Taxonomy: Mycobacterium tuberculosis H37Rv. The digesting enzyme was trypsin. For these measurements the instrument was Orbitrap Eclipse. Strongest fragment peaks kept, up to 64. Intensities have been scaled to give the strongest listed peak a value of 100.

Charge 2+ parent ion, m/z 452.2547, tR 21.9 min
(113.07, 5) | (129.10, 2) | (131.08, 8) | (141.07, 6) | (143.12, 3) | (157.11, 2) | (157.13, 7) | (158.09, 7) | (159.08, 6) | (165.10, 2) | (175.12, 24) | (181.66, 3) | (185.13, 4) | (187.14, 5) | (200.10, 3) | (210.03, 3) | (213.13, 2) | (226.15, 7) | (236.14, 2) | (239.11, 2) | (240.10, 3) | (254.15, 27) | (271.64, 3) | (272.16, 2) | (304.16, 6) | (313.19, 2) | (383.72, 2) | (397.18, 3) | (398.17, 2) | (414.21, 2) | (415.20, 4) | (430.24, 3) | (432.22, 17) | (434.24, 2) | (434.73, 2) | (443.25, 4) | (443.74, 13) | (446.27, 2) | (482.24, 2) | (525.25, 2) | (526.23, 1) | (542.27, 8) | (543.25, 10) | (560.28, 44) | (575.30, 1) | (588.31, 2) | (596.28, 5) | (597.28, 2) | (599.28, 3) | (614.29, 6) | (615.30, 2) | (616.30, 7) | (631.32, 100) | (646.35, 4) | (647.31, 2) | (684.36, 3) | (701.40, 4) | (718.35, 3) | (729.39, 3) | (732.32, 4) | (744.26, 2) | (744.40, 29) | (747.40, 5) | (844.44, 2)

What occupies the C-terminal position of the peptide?
Residue: arginine (R).

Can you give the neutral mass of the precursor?
902.495 Da, obtained as 2 × (m/z − 1.00728).

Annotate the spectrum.
y1 +R 175.12, y4 +SAL 446.27, y5 +E 575.30, y6 +A 646.35, y7 +T 747.40, b6 616.30, b7 +L 729.39, y1-H2O 157.11, y1-NH3 158.09, b6-NH3 599.28, a6 588.31, a7 701.40, parent-H2O(2+) 443.25, parent-NH3(2+) 443.74

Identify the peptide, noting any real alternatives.
RTAESALR
Match probability: 0.99
Further peaks fit a co-eluting peptide: GTLAQQER, 2+, precursor 451.74. Ions: b2 159.08, y2 304.16, y3 432.22, y4 560.28, y5 631.32, y6 744.40